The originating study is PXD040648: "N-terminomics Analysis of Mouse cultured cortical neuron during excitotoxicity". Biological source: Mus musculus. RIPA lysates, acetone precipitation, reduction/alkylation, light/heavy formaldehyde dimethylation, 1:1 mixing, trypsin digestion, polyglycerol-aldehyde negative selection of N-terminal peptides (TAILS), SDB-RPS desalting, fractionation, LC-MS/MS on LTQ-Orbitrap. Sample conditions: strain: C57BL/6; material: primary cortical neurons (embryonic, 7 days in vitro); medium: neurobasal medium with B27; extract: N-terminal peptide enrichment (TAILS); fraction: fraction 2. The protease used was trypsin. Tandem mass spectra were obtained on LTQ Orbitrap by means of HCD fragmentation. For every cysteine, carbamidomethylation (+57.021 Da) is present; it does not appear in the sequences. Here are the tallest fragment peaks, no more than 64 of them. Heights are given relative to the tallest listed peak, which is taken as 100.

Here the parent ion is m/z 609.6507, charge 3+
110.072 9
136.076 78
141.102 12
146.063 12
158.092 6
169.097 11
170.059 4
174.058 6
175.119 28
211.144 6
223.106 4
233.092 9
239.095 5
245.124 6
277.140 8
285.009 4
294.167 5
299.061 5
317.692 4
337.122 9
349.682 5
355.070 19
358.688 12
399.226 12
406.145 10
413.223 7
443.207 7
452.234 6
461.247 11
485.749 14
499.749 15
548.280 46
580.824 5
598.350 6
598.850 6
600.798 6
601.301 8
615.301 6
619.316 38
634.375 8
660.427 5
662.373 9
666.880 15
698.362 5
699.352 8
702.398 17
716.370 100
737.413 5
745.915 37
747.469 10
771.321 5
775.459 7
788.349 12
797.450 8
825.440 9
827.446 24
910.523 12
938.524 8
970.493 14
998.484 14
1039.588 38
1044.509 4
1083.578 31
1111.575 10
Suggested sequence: [Acetyl]-MYSAHRPLIPASGAASR - secure
Modifications: acetylation on the N-terminus
Precursor mass error: +2.5 ppm
Share of listed intensity explained: 77%
Bond coverage: 13 of 16
Observed mass: 1825.930 Da
Identified fragments: 175.12 (y1) | 461.25 (y5) | 548.28 (y6) | 619.32 (y7) | 716.37 (y8) | 358.69 (y8^2) | 1039.59 (y11) | 598.35 (y12^2) | 666.88 (y13^2) | 702.40 (y14^2) | 745.92 (y15^2) | 827.45 (y16^2) | 174.06 (b1) | 337.12 (b2) | 788.35 (b6) | 443.21 (b7^2) | 998.48 (b8) | 499.75 (b8^2) | 1111.58 (b9) | 158.09 (y1-NH3) | 245.12 (y2-NH3) | 601.30 (y7-H2O) | 698.36 (y8-H2O) | 349.68 (y8-H2O^2) | 406.15 (b3-H2O) | 771.32 (b6-NH3) | 146.06 (a1) | 970.49 (a8) | 1083.58 (a9) | 141.10 (internal PA-CO) | 169.10 (internal PA) | 211.14 (internal PL) | 294.17 (internal HR) | 452.23 (internal SAHR) | 110.07 (imm. H) | 136.08 (imm. Y) | 598.85 (y12^2 iso1)